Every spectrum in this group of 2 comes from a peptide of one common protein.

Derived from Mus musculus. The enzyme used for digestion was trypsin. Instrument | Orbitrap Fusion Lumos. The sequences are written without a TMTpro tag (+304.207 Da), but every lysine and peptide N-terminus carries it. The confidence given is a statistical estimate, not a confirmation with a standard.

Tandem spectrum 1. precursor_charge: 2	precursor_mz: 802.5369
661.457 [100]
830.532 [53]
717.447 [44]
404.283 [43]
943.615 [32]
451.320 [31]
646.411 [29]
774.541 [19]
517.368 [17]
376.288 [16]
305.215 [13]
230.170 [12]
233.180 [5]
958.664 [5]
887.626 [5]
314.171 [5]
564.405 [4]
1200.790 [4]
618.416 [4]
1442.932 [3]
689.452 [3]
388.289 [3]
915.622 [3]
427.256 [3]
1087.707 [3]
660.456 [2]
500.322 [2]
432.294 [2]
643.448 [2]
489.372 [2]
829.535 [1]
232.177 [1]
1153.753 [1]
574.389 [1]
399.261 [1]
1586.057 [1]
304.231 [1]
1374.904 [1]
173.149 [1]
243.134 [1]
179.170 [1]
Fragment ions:
m/z 661.457: y3
m/z 830.532: b5
m/z 717.447: b4
m/z 404.283: b1
m/z 943.615: b6
m/z 451.320: y1
m/z 646.411: b3
m/z 774.541: y4
m/z 517.368: b2
m/z 376.288: a1
m/z 305.215: whole tag
m/z 958.664: y6
m/z 887.626: y5
m/z 314.171: LEA internal
m/z 564.405: y2
m/z 1200.790: y8
m/z 618.416: a3
m/z 689.452: a4
m/z 915.622: a6
m/z 427.256: LEAL internal
m/z 1087.707: y7
m/z 643.448: y3-H2O
m/z 489.372: a2
m/z 1153.753: b8
m/z 243.134: LE internal
Sequence: VLEALLPLK
Confidence: almost certain

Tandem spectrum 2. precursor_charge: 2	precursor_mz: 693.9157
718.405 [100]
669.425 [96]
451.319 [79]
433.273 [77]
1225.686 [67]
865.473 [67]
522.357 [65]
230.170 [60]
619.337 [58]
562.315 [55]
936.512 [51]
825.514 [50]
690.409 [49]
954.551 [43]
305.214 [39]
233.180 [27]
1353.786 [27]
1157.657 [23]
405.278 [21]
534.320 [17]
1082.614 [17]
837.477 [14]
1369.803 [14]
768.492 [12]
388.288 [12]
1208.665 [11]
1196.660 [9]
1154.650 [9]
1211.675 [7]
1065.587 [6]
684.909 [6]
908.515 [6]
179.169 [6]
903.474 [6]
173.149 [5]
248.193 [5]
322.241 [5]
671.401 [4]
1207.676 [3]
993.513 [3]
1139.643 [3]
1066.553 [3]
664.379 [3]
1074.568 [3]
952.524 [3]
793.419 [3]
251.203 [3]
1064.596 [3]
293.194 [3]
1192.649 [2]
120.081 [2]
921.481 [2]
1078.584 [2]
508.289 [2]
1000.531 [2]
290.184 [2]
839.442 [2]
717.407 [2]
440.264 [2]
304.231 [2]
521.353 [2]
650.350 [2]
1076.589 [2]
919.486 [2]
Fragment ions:
m/z 718.405: b4
m/z 669.425: y3
m/z 451.319: y1
m/z 433.273: b1
m/z 865.473: b5
m/z 522.357: y2
m/z 619.337: b3
m/z 562.315: b2
m/z 936.512: b6
m/z 825.514: y5
m/z 690.409: a4
m/z 954.551: y6
m/z 305.214: whole tag
m/z 405.278: a1
m/z 534.320: a2
m/z 837.477: a5
m/z 768.492: y4
m/z 684.909: p-H2O++
m/z 908.515: a6
m/z 120.081: immonium F
m/z 919.486: b6-NH3
Sequence: QEGVFAK
Confidence: almost certain

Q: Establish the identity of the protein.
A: Fatty acid synthase (Fasn, P19096).